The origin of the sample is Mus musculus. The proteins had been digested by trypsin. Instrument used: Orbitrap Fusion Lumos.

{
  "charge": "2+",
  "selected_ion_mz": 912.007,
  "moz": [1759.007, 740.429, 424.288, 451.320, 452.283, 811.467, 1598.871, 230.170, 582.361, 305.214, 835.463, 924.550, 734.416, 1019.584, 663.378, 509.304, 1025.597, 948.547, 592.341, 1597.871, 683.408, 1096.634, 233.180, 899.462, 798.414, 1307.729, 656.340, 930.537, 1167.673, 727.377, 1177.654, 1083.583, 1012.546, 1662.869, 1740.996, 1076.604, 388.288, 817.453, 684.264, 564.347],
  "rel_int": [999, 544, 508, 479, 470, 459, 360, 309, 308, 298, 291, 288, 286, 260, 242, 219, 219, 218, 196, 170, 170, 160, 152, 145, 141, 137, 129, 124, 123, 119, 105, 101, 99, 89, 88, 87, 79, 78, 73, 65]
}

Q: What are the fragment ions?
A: 305.214 intact tag, 424.288 a1+, 451.320 y1+, 452.283 b1+, 509.304 b2+, 564.347 y2-H2O+, 582.361 y2+, 592.341 b3-CH4SO+, 656.340 b3+, 663.378 b4-CH4SO+, 683.408 y3+, 727.377 b4+, 734.416 b5-CH4SO+, 740.429 y4+, 798.414 b5+, 811.467 y5+, 835.463 b6-CH4SO+, 899.462 b6+, 924.550 y6+, 948.547 b7-CH4SO+, 1012.546 b7+, 1019.584 b8-CH4SO+, 1025.597 y7+, 1076.604 b9-CH4SO+, 1083.583 b8+, 1096.634 y8+, 1167.673 y9+, 1177.654 b10-CH4SO+, 1307.729 y11-CH4SO+

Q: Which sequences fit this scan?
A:
1. (+304.21)-FGM(+15.99)AATLAGTMK(+304.21)	0.99

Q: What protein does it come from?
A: Very long-chain specific acyl-CoA dehydrogenase, mitochondrial (Acadvl, P50544), residues 343 to 354.

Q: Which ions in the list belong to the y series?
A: y1, y2, y3, y4, y5, y6, y7, y8 and y9.

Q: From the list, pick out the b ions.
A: b1, b2, b3, b4, b5, b6, b7 and b8.

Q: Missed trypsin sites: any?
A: No missed sites.